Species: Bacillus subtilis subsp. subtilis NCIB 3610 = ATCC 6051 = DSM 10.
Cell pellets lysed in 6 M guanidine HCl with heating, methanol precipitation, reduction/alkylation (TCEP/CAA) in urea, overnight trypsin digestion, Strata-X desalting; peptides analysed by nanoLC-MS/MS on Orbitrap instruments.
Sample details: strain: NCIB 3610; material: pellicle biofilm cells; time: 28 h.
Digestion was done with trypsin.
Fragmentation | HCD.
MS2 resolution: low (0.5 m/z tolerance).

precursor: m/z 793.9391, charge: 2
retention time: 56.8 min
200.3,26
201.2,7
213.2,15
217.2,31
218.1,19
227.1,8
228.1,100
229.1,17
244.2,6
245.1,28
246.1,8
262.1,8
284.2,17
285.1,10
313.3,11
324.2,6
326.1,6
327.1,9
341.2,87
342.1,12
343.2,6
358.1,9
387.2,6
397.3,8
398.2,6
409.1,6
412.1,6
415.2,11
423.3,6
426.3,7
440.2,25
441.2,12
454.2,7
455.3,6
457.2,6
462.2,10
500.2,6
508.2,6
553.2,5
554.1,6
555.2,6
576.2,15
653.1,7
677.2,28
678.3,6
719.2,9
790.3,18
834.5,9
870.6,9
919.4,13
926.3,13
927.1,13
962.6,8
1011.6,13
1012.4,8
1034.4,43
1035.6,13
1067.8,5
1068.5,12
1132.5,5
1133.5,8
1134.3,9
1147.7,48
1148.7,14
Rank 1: NIIVLDEITNSLDK
How sure: near certain
Not ruled out: nothing close
PTMs: none
Elemental formula: C69H119N17O25
Error: +4.6 ppm
Bond coverage: 10 of 13
Protein's organism: Bacillus subtilis
Neutral mass: 1585.864 Da
Residues whose order the peaks leave open: N1-I2, S11-L12, D13-K14
Fragment ions:
m/z 228.1: b2
m/z 341.2: b3
m/z 1147.7: y10
m/z 1034.4: y9
m/z 677.2: y6
m/z 245.1: y2-NH3
m/z 440.2: b4
m/z 790.3: y7
m/z 576.2: y5
m/z 1148.7: y10+i
m/z 1035.6: y9+i
m/z 919.4: y8
m/z 1011.6: b9
m/z 462.2: y4
m/z 358.1: y3-NH3
m/z 1012.4: b9+i
m/z 262.1: y2
m/z 244.2: y2-H2O
m/z 412.1: a4
m/z 324.2: b3-NH3
m/z 678.3: y6+i
m/z 423.3: b4-NH3
m/z 553.2: b5